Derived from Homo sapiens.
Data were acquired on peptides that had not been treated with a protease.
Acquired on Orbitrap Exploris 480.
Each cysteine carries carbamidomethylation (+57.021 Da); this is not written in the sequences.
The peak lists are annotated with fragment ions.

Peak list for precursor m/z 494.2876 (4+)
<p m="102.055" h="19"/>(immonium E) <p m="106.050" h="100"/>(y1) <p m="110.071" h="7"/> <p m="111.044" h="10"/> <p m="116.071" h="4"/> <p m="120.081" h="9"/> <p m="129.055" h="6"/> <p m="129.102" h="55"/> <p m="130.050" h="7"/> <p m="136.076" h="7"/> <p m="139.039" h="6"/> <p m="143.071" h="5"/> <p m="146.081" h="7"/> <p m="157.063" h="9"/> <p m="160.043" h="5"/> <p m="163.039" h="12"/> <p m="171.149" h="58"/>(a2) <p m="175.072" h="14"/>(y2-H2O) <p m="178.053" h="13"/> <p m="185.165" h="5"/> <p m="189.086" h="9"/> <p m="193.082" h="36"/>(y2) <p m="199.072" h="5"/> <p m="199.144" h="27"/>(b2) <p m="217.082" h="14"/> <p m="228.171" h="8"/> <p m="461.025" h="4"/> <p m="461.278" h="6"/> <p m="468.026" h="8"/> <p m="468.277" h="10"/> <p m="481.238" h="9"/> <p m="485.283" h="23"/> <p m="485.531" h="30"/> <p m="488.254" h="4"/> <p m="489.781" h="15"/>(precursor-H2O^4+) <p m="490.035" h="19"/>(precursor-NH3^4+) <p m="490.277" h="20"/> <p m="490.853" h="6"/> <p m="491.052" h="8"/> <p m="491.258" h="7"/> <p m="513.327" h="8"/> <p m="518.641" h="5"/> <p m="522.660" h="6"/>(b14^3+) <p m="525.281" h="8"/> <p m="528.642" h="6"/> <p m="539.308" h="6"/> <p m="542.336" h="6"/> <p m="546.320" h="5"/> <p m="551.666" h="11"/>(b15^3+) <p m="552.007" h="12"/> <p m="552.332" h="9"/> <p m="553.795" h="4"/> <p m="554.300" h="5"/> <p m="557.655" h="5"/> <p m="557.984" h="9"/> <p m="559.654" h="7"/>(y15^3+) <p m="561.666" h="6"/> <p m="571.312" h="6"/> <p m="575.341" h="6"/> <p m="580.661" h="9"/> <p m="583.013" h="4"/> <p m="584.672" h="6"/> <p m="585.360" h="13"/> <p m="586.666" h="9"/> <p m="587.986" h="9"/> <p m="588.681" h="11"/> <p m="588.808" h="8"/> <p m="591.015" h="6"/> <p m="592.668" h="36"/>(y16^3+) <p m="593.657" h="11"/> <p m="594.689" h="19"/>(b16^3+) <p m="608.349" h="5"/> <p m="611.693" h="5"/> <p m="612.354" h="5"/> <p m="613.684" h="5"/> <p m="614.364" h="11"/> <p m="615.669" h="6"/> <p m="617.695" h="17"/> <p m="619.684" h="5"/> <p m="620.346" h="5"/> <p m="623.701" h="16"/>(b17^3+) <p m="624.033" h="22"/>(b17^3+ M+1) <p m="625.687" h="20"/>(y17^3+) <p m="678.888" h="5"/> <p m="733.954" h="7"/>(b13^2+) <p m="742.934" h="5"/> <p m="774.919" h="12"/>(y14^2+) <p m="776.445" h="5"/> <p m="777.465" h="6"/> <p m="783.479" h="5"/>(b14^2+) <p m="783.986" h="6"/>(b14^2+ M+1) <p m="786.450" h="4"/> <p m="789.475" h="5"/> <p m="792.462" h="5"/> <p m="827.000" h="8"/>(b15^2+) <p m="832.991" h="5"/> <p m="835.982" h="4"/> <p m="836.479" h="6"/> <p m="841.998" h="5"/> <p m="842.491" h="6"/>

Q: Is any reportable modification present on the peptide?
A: No, nothing to report.

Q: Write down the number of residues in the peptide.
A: Number of residues: 18.

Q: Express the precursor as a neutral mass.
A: 1973.121 Da, calculated as (m/z − 1.00728) × 4.

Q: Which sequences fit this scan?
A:
1) VVVKKIETRDGKLVSESS - 0.99

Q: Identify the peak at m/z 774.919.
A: m/z 774.919 is identified as y14^2+, representing the last 14 residues (KIETRDGKLVSESS), charge 2+.

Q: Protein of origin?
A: Keratin, type II cytoskeletal 8 (KRT8, P05787), residues 461 to 478.

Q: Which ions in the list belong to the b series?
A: b2, b13, b14, b15, b16 and b17.

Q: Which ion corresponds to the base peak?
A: m/z 106.050: y1, the last residue (S), charge 1+.